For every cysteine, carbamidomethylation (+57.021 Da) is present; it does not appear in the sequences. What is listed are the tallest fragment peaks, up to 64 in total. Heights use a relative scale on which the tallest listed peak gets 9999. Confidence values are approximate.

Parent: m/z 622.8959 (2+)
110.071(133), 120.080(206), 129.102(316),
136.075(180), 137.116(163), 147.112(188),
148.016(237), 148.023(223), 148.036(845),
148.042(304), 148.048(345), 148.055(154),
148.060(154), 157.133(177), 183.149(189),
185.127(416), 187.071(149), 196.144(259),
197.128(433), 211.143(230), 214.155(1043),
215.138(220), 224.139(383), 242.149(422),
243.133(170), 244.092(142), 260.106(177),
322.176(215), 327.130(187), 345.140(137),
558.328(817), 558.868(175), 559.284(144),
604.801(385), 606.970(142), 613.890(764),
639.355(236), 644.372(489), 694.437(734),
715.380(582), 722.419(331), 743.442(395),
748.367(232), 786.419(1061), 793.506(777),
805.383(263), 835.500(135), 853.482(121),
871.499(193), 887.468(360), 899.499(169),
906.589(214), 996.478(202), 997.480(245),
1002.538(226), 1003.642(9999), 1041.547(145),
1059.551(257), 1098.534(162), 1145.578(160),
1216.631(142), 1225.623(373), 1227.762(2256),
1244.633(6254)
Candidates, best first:
1. QLPLVK[Label:13C(6)15N(2)]PYLR[Label:13C(6)15N(4)] (99%)
Mods: a heavy SILAC label on K6 and a heavy SILAC label on R10
Elemental formula: C47[13C]12H99N9[15N]6O13
Share of listed intensity explained: 44%
Cleavages seen: 7 of 9
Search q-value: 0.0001
Ion assignments:
110.071(133) (?), 120.080(206) (?), 129.102(316) (?),
136.075(180) (imm Y), 137.116(163) (?), 147.112(188) (?),
148.016(237) (?), 148.023(223) (?), 148.036(845) (?),
148.042(304) (?), 148.048(345) (?), 148.055(154) (?),
148.060(154) (?), 157.133(177) (?), 183.149(189) (internal LP-CO),
185.127(416) (y_1), 187.071(149) (?), 196.144(259) (?),
197.128(433) (?), 211.143(230) (internal LP), 214.155(1043) (a_2),
215.138(220) (?), 224.139(383) (b_2-H2O), 242.149(422) (b_2),
243.133(170) (?), 244.092(142) (?), 260.106(177) (?),
322.176(215) (b_3-NH3), 327.130(187) (?), 345.140(137) (?),
558.328(817) (y_4), 558.868(175) (y_9++), 559.284(144) (?),
604.801(385) (?), 606.970(142) (?), 613.890(764) (prec-H2O++),
639.355(236) (?), 644.372(489) (?), 694.437(734) (y_5),
715.380(582) (?), 722.419(331) (?), 743.442(395) (?),
748.367(232) (?), 786.419(1061) (?), 793.506(777) (y_6),
805.383(263) (?), 835.500(135) (?), 853.482(121) (?),
871.499(193) (?), 887.468(360) (?), 899.499(169) (?),
906.589(214) (y_7), 996.478(202) (?), 997.480(245) (?),
1002.538(226) (?), 1003.642(9999) (y_8), 1041.547(145) (?),
1059.551(257) (?), 1098.534(162) (?), 1145.578(160) (?),
1216.631(142) (?), 1225.623(373) (?), 1227.762(2256) (?),
1244.633(6254) (?)

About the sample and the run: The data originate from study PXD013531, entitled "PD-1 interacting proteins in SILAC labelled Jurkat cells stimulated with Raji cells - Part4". Taxonomy: Homo sapiens. Sample details: strain: Jurkat T cells with heavy-labelled Raji B cells; material: PD-1-OST affinity-purified complexes from cell lysate; extract: Strep-Tactin affinity purification. The protein sample was treated with trypsin for digestion. Measured on Orbitrap Fusion Lumos. Fragment m/z values are singly charged equivalents where a charge could be assigned, and as recorded otherwise.